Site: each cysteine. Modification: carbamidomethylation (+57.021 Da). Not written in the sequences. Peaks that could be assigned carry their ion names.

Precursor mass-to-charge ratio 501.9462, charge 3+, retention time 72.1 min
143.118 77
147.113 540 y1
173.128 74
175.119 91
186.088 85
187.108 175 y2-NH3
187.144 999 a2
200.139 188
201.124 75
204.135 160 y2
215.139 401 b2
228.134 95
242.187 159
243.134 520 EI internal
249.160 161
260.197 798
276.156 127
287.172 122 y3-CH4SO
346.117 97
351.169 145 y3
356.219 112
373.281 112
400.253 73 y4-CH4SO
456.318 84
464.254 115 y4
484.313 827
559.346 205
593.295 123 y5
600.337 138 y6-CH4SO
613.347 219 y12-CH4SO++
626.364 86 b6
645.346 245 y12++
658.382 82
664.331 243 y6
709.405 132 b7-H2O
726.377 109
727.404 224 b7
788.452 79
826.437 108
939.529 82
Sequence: TLGRPTTLAEIM[Oxidation]GK (prob. 0.99)
Chemical formula: C64H114N18O21S | Calculated monoisotopic mass: 1502.8127 Da | Precursor mass error: +2.7 ppm | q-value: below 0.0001 | Neutral mass: 1502.817 Da | Order not shown by the fragments: T1-L2, G3-T6

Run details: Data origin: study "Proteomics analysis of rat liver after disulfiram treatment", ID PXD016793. Taxonomy: Rattus norvegicus. Conditions of this sample: strain: Sprague-Dawley; material: liver; treatment: none (standard diet alone); dose: 0 mg/kg body weight; medium: standard diet; time: 12 weeks. Proteolytic enzyme: trypsin. The instrument in this experiment was Q Exactive; ions were fragmented by HCD.